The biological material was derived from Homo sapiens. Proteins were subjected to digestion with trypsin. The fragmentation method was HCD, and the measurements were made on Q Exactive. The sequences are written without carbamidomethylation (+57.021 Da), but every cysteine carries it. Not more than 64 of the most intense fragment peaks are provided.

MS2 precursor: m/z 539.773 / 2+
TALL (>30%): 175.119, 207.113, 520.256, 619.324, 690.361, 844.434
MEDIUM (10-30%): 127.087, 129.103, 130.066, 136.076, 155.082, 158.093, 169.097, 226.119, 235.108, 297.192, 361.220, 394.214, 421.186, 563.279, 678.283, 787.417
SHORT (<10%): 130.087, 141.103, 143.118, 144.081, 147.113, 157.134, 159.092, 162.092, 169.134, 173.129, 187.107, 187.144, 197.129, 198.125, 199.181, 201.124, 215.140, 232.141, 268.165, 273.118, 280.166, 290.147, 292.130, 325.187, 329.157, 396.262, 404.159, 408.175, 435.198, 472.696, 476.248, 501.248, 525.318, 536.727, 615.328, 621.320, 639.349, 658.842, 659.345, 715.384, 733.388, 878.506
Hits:
  SFGPAVVMN[Deamidated]R - 0.99
Modified residues: deamidation on N9 | Matched intensity: 67% | Bonds covered: 8 of 9 | Protein: Aquaporin-5 (AQP5, P55064) | Location: 189-198 | Protein's organism: Homo sapiens | Neutral mass: 1077.531 Da
Assigned peaks: 127.09 GP-CO internal, 141.10 PA-CO internal, 155.08 GP internal, 158.09 y1-NH3, 169.10 PA internal, 175.12 y1, 207.11 a2, 226.12 GPA internal, 235.11 b2, 268.17 PAV internal, 273.12 y2-NH3, 290.15 y2, 292.13 b3, 325.19 GPAV internal, 394.21 y7^2+, 404.16 y3-NH3, 421.19 y3, 520.26 y4, 619.32 y5, 690.36 y6, 787.42 y7, 844.43 y8